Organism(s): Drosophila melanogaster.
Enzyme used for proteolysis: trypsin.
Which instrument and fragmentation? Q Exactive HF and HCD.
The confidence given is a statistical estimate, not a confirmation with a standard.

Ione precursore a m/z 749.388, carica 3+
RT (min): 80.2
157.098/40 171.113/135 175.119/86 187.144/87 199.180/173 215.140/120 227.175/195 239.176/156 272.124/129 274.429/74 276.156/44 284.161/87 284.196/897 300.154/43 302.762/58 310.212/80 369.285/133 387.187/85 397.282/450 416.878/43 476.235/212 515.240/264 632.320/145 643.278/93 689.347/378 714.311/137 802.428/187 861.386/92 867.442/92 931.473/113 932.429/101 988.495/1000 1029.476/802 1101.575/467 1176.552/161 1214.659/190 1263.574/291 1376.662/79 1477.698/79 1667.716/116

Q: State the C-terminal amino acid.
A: R, arginine.

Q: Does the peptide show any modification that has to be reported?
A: No modifications to list.

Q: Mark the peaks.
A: y1 +R = 175.12 | y5 = 643.28 | y6 +A = 714.31 | y7 +F = 861.39 | y8 +A = 932.43 | y9 +P = 1029.48 | y9++ = 515.24 | y10 +F = 1176.55 | y11 +S = 1263.57 | y12 +L = 1376.66 | y13 +T = 1477.70 | b2 +GV = 157.10 | b3 +D = 272.12 | internal DASL = 387.19

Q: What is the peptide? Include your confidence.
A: GVDASLLLTLSFPAFASHEDR (prob. 0.99)
Probably mixed in: GIILIGEIGGVAEEK (2+, m/z 749.43): b2 = 171.11 | y2 = 276.16 | b3 = 284.20 | b4 = 397.28 | y4 = 476.24 | y7 = 689.35 | y8 = 802.43 | y9 = 931.47 | y10 = 988.50 | y11 = 1101.58 | y12 = 1214.66